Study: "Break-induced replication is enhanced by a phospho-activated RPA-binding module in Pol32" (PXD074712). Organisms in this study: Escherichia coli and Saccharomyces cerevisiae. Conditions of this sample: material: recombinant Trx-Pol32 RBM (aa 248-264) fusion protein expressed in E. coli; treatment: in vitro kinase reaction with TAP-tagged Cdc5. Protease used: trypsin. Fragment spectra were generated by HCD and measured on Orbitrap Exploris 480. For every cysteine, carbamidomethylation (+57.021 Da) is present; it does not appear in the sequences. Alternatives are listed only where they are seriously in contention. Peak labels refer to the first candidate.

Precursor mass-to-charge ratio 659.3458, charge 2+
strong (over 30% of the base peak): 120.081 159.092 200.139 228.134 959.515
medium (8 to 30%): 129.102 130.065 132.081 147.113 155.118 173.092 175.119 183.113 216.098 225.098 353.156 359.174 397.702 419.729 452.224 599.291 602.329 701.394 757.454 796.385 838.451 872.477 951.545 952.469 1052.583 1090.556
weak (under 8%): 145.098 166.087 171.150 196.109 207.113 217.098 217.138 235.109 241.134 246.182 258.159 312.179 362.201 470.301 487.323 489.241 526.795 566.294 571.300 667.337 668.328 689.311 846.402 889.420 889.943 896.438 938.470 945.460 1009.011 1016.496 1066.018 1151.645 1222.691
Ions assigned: 129.102 -> y1-H2O, 147.113 -> y1, 200.139 -> a2, 228.134 -> b2, 246.182 -> y2, 359.174 -> b3, 470.301 -> y4-NH3, 487.323 -> y4, 602.329 -> y11 2+, 757.454 -> y7, 872.477 -> y8, 959.515 -> y9, 1090.556 -> y10
Candidate: NLMSDGNVQIVK
ID confidence: firm, 99%
Molecular formula: C55H96N16O19S
Calculated mass: 1316.6758 Da
Precursor error: +0.9 ppm
Bond coverage: 8 of 11
From protein: Uncharacterized protein YdhQ (ydhQ, Q8X621)
Measured neutral mass: 1316.677 Da